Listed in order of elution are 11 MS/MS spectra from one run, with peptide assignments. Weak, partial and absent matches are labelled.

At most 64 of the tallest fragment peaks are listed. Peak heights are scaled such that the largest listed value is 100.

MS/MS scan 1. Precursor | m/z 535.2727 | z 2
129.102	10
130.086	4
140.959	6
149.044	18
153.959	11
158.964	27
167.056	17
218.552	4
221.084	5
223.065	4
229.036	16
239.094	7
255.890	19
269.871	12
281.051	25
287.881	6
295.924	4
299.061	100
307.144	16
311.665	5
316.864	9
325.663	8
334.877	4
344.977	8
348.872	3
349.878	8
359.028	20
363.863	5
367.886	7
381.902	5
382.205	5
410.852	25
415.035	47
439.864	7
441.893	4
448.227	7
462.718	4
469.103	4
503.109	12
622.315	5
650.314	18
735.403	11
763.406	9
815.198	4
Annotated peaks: 650.314 is b5+, 307.144 is y2+, 735.403 is a6+, 129.102 is y1-H2O+, 763.406 is b6+, 325.663 is b5++, 382.205 is b6++, 130.086 is y1-NH3+
Candidate: RPVC(+57.02)HLC(+57.02)K (confidence 65%) or other (confidence 35%)

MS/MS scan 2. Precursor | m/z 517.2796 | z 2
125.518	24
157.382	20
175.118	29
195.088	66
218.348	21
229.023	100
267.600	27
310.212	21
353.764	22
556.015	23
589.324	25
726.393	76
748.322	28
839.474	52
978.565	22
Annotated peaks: 726.393 is y6+, 195.088 is b2+, 839.474 is y7+, 175.118 is y1+, 589.324 is y5+
Candidate: GHIHATEIR (confidence 99%)

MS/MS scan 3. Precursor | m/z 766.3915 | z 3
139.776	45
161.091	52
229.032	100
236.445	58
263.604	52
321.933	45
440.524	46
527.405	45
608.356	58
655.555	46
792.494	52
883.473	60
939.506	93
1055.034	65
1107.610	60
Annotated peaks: 939.506 is y8+, 1055.034 is y19++, 883.473 is y16++, 1107.610 is y10+, 608.356 is y5+, 161.091 is a2+
Candidate: STSQQGEESKKPAPPHPHLNK (confidence 90%)

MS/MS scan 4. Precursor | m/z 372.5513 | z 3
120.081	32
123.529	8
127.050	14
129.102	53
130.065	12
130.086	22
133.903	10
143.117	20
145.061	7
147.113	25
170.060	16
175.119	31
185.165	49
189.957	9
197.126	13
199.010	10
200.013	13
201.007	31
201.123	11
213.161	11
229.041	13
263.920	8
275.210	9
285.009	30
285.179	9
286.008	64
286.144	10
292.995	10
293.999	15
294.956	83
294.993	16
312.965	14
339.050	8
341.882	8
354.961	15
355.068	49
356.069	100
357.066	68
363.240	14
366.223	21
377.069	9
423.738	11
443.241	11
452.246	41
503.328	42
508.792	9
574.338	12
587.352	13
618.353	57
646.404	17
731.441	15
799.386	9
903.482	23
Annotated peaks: 618.353 is y5+, 185.165 is a2+, 503.328 is y4+, 452.246 is y8++, 175.119 is y1+, 903.482 is y8+, 366.223 is y6++, 731.441 is y6+, 443.241 is y8-H2O++, 213.161 is b2+, 423.738 is y7++, 508.792 is y9++
Candidate: VIGDLDTVKR (confidence 99%)

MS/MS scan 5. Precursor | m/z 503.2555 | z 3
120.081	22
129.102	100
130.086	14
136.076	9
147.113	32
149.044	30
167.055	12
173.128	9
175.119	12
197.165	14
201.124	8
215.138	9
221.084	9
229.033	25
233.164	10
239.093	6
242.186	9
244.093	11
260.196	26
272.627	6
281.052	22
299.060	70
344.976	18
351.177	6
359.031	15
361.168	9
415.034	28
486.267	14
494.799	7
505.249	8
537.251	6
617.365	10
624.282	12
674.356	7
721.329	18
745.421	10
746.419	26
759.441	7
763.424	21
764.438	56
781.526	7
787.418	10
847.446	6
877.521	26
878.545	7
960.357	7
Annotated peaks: 120.081 is imm. F, 721.329 is y6+, 486.267 is b8++, 175.119 is y1+, 624.282 is y5+, 787.418 is b6+, 361.168 is y6++, 759.441 is a6+, 674.356 is b5+, 537.251 is y4+
Candidate: FC(+57.02)RPLLPSC(+57.02)TTR (confidence 90%)

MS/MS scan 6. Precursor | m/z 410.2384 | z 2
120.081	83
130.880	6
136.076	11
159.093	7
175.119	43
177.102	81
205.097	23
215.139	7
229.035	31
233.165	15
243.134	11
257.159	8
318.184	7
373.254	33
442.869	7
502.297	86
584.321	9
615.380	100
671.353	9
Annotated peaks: 615.380 is y5+, 502.297 is y4+, 120.081 is imm. F, 177.102 is a2+, 175.119 is y1+, 373.254 is y3+, 205.097 is b2+, 243.134 is int. LE, 257.159 is y2-NH3+, 318.184 is b3+, 215.139 is int. LE-CO
Candidate: GFLEVVR (confidence 99%)

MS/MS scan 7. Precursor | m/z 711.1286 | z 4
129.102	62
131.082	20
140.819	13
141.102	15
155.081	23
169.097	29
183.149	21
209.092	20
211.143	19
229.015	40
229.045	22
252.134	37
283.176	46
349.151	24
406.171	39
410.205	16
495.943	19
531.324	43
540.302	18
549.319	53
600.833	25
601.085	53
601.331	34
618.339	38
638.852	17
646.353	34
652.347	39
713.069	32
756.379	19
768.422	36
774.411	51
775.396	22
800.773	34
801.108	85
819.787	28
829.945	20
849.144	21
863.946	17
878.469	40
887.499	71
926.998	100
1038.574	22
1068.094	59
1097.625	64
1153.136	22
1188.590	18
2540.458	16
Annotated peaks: 926.998 is y17++, 801.108 is y23+++ M+1, 887.499 is y8+, 1097.625 is y10+, 1068.094 is y20++, 549.319 is y10++, 774.411 is y7+, 283.176 is int. PGK, 531.324 is y5+, 878.469 is y16++, 652.347 is b20+++, 618.339 is y17+++, 252.134 is int. GPP, 768.422 is y22+++, 800.773 is y23+++, 646.353 is y6+, 169.097 is int. PA, 819.787 is y24+++, 155.081 is int. GP, 183.149 is int. PL-CO, 209.092 is b2-H2O+, 829.945 is y15++, 211.143 is int. PL, 863.946 is b18-H2O++, 410.205 is int. PASGP, 141.102 is int. PA-CO
Candidate: EPASGPPAPGKPPHISSHPLLQDLAATR (confidence 90%)

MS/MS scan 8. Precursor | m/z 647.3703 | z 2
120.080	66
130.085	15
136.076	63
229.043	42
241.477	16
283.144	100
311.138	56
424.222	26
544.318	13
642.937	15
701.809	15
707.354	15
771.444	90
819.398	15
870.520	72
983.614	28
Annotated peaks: 283.144 is a2+, 771.444 is y9+, 870.520 is y10+, 120.080 is imm. F, 136.076 is imm. Y, 311.138 is b2+, 424.222 is b3+, 544.318 is y6+
Candidate: FYLVGGLLAGGAR (confidence 90%)

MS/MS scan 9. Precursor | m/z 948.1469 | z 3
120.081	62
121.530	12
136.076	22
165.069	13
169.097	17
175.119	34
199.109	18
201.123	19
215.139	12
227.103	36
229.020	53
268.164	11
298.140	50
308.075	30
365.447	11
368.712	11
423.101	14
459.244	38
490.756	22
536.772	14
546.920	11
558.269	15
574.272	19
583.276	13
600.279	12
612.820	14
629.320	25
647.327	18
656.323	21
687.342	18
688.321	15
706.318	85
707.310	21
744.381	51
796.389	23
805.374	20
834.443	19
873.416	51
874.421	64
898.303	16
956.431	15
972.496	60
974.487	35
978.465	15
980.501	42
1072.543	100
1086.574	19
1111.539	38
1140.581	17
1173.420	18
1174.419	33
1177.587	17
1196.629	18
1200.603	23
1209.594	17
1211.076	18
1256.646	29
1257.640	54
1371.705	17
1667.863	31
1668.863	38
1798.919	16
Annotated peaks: 1072.543 is y11+, 706.318 is y7+, 980.501 is b9+, 1111.539 is b10+, 796.389 is b7+, 490.756 is b9++, 656.323 is b12++, 805.374 is y8+, 647.327 is b12-H2O++, 688.321 is y7-H2O+, 536.772 is y11++, 612.820 is b11++, 268.164 is int. PAV
Candidate: THLSEEVLAMLSASSTLPAVVPAGC(+57.02)SSK (confidence 90%)
Apparently also in the isolation window: M(+15.99)C(+57.02)DPGM(+15.99)TAFEPEALGNLVEGLDFHR (3+), giving 175.119 is y1+, 308.075 is b2+, 423.101 is b3+, 459.244 is y3+, 574.272 is y4+, 744.381 is y6+, 873.416 is y7+

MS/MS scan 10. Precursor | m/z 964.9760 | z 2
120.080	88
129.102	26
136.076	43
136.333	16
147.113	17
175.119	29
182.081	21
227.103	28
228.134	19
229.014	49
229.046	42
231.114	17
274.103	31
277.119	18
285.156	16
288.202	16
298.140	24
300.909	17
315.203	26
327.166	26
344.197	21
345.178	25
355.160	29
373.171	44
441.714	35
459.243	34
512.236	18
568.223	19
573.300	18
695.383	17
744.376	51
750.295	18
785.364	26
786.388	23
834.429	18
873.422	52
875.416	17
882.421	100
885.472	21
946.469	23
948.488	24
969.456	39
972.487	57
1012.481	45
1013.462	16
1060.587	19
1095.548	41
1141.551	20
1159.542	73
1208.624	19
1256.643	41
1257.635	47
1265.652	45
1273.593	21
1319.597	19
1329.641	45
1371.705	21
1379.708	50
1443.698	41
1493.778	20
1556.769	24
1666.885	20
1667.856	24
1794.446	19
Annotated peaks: 120.080 is imm. F, 1159.542 is y9+, 1329.641 is y11+, 1012.481 is y8+, 1265.652 is y11-CH4SO+, 373.171 is b4+, 1443.698 is y12+, 1095.548 is y9-CH4SO+, 274.103 is b3+, 175.119 is y1+, 355.160 is b4-H2O+, 345.178 is a4+, 1556.769 is y13+, 1141.551 is y9-H2O+, 1208.624 is y10-CH4SO+, 695.383 is y5+, 288.202 is y2+, 285.156 is int. ING
Candidate: ESGVINGLFSDDM(+15.99)LFLR (confidence 99%)

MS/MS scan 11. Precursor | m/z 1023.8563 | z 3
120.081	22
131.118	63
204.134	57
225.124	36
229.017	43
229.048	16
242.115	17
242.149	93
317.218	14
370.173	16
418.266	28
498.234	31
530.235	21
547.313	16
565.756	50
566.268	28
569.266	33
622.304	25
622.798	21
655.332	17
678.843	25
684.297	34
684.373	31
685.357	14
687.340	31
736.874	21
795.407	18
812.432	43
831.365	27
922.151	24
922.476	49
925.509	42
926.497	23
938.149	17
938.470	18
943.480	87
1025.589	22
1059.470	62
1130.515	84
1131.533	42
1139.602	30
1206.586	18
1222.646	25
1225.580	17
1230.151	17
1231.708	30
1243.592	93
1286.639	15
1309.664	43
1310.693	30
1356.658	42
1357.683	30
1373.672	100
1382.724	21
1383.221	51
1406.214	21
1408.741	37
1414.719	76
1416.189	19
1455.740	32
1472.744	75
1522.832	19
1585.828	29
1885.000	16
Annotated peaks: 1373.672 is y12+, 242.149 is b2+, 943.480 is y26+++, 1414.719 is y26++, 1472.744 is y13+, 204.134 is y2+, 812.432 is y7+, 925.509 is y8+, 1356.658 is y12-NH3+, 1408.741 is y13-CH4SO+, 225.124 is b2-NH3+, 569.266 is int. PGSQQA, 498.234 is int. PGSQQ, 687.340 is y12++, 684.373 is y6+, 1139.602 is y10+, 1357.683 is y25-NH3++, 1585.828 is y14+, 418.266 is y4+, 1222.646 is y11-CH4SO+, 120.081 is imm. F, 1406.214 is y26-NH3++, 736.874 is y13++, 795.407 is y7-NH3+, 242.115 is int. PGS, 370.173 is int. QPGS, 547.313 is y5+, 1286.639 is y11+, 317.218 is y3+
Candidate: IQPGSQQADFLDALIVSM(+15.99)DVIQHETIGK (confidence 99%)

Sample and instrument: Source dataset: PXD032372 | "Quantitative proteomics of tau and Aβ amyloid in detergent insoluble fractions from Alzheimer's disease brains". The sample derives from Homo sapiens. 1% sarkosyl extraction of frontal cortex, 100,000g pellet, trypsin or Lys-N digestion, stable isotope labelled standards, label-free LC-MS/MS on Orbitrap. Proteins were digested with trypsin. Instrument: Orbitrap Eclipse (fragmentation by HCD).